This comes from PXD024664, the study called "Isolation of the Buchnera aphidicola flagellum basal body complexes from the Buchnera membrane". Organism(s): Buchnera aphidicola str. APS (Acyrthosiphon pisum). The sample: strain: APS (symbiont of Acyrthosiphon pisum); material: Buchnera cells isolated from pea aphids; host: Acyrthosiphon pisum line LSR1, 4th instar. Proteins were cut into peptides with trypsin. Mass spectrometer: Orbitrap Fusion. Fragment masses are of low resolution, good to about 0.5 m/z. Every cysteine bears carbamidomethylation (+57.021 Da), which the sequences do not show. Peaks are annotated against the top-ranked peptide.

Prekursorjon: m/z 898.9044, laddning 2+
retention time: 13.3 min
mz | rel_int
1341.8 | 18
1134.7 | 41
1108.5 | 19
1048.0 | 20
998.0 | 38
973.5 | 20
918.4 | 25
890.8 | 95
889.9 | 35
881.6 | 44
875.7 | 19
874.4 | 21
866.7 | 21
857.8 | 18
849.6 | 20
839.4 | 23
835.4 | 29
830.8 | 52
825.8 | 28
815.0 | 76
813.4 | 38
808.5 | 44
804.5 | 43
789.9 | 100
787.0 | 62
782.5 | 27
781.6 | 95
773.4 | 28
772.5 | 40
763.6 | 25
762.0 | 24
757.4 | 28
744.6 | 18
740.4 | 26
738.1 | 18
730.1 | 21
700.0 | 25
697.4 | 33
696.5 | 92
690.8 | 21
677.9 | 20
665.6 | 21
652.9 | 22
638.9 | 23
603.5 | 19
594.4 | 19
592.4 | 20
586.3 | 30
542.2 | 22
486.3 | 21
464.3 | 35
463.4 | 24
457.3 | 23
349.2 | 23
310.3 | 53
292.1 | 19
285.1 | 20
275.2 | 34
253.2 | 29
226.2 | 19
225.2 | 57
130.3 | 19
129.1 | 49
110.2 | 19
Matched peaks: 275.2 [y2]; 592.4 [y5]; 804.5 [y7]; 918.4 [y8]; 787.0 [y13++]; 830.8 [y14++]; 225.2 [b2]; 603.5 [b10++]; 762.0 [b13++]; 129.1 [y1-H2O]; 889.9 [precursor-H2O++]
ID: HSPFCHINPDSDDKK (confidence 99%)
Share of listed intensity explained: 20%
Bond coverage: 6 of 14
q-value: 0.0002
Measured neutral mass: 1795.794 Da